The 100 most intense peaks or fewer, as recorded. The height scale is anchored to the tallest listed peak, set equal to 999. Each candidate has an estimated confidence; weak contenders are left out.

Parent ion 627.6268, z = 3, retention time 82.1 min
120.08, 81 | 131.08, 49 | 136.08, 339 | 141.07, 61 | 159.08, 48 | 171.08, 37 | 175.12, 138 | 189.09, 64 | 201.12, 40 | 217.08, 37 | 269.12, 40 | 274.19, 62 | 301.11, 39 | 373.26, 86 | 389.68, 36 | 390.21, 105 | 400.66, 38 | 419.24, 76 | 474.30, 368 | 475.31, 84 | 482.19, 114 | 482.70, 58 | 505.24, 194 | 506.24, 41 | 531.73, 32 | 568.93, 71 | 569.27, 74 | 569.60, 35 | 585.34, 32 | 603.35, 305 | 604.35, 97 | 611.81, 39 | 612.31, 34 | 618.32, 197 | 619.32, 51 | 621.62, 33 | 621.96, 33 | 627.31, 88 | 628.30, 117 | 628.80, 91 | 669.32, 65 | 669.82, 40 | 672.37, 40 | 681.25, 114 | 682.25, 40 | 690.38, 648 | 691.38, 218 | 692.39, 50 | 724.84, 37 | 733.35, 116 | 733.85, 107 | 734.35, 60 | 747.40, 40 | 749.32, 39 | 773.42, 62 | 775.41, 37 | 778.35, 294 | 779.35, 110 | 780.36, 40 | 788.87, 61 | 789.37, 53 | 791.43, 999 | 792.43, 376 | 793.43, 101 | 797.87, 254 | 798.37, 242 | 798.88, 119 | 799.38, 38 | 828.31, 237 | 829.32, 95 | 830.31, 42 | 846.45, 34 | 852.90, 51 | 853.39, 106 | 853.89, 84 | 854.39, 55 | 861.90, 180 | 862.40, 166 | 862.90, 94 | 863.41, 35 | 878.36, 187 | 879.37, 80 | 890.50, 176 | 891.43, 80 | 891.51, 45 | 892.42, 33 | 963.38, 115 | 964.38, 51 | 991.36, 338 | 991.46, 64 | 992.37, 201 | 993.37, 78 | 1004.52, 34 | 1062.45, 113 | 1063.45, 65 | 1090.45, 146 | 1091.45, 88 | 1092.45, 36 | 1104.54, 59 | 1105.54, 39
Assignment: GTQEQDFYVTSETVVR with a sodium ion in place of a proton (+21.982 Da) (unlocalised)
Confidence: 90%
Not ruled out: none found
Protein: Plasma serine protease inhibitor (SERPINA5, P05154)
Residues: 217-232
Taxon: Homo sapiens
Fragment annotation: 120.08 imm F, 131.08 a2, 136.08 imm Y, 141.07 b2-H2O, 159.08 b2, 171.08 internal TS-H2O, 175.12 y1, 189.09 internal TS, 201.12 internal VT, 217.08 internal SE, 269.12 b3-H2O, 274.19 y2, 373.26 y3, 474.30 y4, 475.31 y4 isotope, 585.34 y5-H2O, 603.35 y5, 604.35 y5 isotope, 621.62 prec-H2O(3+), 621.96 prec-H2O(3+) isotope, 669.32 y11(2+), 669.82 y11(2+) isotope, 672.37 y6-H2O, 681.25 b6, 682.25 b6 isotope, 690.38 y6, 691.38 y6 isotope, 692.39 y6 2nd isotope, 724.84 y12-NH3(2+), 733.35 y12(2+), 733.85 y12(2+) isotope, 734.35 y12(2+) 2nd isotope, 773.42 y7-H2O, 788.87 y13-H2O(2+), 789.37 y13-H2O(2+) isotope, 791.43 y7, 792.43 y7 isotope, 793.43 y7 2nd isotope, 797.87 y13(2+), 798.37 y13(2+) isotope, 798.88 y13(2+) 2nd isotope, 799.38 y13(2+) 3rd isotope, 828.31 b7, 829.32 b7 isotope, 852.90 y14-H2O(2+), 853.39 y14-NH3(2+), 853.89 y14-NH3(2+) isotope, 854.39 y14-NH3(2+) 2nd isotope, 861.90 y14(2+), 862.40 y14(2+) isotope, 862.90 y14(2+) 2nd isotope, 863.41 y14(2+) 3rd isotope, 890.50 y8, 891.51 y8 isotope, 1062.45 a9, 1063.45 a9 isotope, 1090.45 b9, 1091.45 b9 isotope, 1092.45 b9 2nd isotope

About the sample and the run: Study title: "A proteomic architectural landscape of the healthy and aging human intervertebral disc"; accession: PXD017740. The sample was taken from Homo sapiens. Recorded for this sample: material: intervertebral disc; extract: 4M guanidine hydrochloride extract, tryptic peptides; fraction: high pH reversed-phase fraction 2. The protein sample was treated with trypsin for digestion. Which instrument and fragmentation? Orbitrap Fusion Lumos and HCD.